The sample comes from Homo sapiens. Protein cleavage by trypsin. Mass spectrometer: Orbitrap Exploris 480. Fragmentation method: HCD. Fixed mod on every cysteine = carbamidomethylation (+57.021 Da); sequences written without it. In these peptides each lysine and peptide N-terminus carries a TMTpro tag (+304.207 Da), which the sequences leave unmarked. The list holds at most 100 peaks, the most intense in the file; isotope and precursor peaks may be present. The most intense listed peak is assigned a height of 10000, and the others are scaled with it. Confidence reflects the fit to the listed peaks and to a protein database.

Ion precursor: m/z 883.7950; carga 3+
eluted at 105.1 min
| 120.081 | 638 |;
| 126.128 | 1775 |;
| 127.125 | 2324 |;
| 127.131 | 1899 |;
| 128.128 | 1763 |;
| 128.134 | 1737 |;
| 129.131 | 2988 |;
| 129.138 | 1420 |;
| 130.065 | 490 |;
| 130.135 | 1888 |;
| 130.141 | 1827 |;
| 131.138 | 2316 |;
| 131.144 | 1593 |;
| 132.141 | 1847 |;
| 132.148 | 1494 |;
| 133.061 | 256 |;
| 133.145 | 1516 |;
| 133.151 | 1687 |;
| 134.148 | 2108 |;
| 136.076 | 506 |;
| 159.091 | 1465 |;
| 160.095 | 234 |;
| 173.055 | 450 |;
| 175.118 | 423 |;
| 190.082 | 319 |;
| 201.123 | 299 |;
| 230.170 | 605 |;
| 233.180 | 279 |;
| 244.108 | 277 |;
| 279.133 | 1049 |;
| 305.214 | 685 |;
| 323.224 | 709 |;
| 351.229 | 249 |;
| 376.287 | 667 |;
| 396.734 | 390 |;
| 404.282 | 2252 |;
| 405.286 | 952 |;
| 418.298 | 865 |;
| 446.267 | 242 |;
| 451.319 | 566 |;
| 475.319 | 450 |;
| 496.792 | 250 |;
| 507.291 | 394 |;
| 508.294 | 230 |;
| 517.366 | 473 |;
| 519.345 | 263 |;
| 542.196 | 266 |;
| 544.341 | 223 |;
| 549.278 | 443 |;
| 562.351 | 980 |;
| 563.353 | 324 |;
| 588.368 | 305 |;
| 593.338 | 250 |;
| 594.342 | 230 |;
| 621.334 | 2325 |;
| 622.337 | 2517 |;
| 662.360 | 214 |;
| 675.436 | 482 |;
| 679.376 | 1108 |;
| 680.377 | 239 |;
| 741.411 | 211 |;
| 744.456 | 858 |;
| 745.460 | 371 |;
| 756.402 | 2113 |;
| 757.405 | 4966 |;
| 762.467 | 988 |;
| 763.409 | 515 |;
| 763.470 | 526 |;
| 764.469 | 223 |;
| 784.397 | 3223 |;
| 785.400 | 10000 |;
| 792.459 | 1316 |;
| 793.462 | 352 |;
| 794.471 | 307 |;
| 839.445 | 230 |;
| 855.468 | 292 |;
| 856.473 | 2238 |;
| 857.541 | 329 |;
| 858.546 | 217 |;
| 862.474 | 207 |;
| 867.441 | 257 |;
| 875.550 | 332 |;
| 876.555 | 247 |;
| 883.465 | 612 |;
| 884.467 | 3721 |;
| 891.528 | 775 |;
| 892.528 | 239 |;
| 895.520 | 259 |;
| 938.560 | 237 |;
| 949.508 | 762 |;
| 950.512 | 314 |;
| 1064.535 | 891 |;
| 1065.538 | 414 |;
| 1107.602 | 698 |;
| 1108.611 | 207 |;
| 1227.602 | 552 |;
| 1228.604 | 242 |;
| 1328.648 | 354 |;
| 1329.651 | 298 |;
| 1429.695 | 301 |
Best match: LTCLVTDLTTYDSVTISWTR (confidence 99%)
Chemical formula: C111[13C]7H190N26[15N]2O38S
Calculated monoisotopic mass: 2648.3692 Da
Matched intensity: 46%
Bonds covered: 16 of 19
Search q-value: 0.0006
Precursor neutral mass: 2648.363 Da
Stretches of unproven order: T6-D7, S17-T19
Ion assignments: reporter at 129.131, reporter at 127.125, reporter at 131.138, reporter at 134.148, reporter at 127.131, reporter at 130.135, reporter at 132.141, reporter at 130.141, reporter at 126.128, reporter at 128.128, reporter at 128.134, reporter at 133.151, reporter at 131.144, reporter at 133.145, reporter at 132.148, immonium W at 159.091, reporter at 129.138, b4 at 792.459, b3 at 679.376, y9 at 1064.535, b1 at 418.298, b5 at 891.528, y8 at 949.508, b7 at 1107.602, whole tag at 305.214, y10 at 1227.602, y6 at 763.409, immonium Y at 136.076, y4 at 549.278, y1 at 175.118, y9+i at 1065.538, y11 at 1328.648, b4+i at 793.462, y8+i at 950.512, b4+2i at 794.471, y12 at 1429.695, y11+i at 1329.651, b2 at 519.345, y10+i at 1228.604, b3+i at 680.377, b5+i at 892.528, immonium W+i at 160.095, a4 at 764.469, y5 at 662.360, b7+i at 1108.611, y7 at 862.474